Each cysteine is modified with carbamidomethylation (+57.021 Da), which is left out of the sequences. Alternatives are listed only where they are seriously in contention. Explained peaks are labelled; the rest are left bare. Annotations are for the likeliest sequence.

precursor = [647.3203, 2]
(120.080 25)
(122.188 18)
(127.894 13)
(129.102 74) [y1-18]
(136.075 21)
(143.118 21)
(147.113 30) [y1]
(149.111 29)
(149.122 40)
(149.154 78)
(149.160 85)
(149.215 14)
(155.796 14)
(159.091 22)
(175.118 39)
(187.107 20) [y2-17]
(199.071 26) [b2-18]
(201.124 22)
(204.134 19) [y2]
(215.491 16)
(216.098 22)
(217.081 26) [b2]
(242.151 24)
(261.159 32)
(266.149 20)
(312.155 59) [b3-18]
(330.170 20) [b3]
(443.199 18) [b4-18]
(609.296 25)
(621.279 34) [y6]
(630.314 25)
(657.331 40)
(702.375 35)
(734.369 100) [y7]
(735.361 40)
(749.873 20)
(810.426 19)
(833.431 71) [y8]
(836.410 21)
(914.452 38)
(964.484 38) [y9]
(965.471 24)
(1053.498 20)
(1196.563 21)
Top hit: ESLMVLNSSEGK (0.99)
Calculated monoisotopic mass: 1292.6282 Da | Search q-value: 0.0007 | From protein: Nesprin-2 (SYNE2, Q8WXH0) | Protein positions: 2062-2073 | Species: Homo sapiens | Observed mass: 1292.626 Da | Order not fixed by the main ion series: E1-S2, N7-E10

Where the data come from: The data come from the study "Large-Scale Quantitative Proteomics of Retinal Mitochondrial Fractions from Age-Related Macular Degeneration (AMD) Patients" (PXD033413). The sample derives from Homo sapiens. Conditions of this sample: material: retinal pigment epithelium, organelle-enriched fraction; clinical group: early AMD (Minnesota Grading System stage 2). Peptides were produced with trypsin as the protease. Measured on Orbitrap Fusion Lumos.